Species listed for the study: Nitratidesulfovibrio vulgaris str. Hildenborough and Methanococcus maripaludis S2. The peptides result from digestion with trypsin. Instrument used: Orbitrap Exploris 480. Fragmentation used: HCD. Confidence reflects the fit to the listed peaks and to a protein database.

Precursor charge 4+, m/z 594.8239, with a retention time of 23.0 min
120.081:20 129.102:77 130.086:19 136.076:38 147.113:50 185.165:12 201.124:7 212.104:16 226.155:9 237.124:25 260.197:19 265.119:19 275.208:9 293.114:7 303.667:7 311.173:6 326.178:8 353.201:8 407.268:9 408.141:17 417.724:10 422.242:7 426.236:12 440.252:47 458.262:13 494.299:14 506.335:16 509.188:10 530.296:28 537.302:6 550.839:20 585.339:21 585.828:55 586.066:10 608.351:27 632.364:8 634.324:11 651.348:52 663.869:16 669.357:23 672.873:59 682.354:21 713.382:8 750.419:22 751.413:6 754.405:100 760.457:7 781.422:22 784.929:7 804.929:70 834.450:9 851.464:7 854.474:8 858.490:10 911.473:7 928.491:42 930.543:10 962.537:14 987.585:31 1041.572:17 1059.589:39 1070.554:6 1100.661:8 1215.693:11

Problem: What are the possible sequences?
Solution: ETKVPNVTYEDIGGLKEEVKK
Est. probability: 0.99

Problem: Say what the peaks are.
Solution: {"y1": 147.113, "y2": 275.208, "y5": 632.364, "y6": 760.457, "y9": 987.585, "y9++": 494.299, "y10": 1100.661, "y10++": 550.839, "y11": 1215.693, "y11++": 608.351, "y12++": 672.873, "y13++": 754.405, "y14++": 804.929, "b4": 458.262, "b6": 669.357, "y1-H2O": 129.102, "y1-NH3": 130.086, "y12-H2O++": 663.869, "b4-H2O": 440.252, "b5-H2O": 537.302, "b6-H2O": 651.348, "b6-H2O++": 326.178, "b7-H2O": 750.419, "b8-H2O": 851.464, "b8-H2O++": 426.236, "int VT": 201.124, "int PN": 212.104, "int TY-CO": 237.124, "int TY": 265.119, "int YE": 293.114, "int VPN": 311.173, "int YED": 408.141, "int TYED": 509.188, "imm. Y": 136.076}
Probably co-isolated: KPNLNDVFIK, charge 2, m/z 594.35; its peaks: b2 226.155, y2 260.197, y3 407.268, y4 506.335, b6 682.354, b7 781.422, b8 928.491, y8 962.537, b9 1041.572, y9 1059.589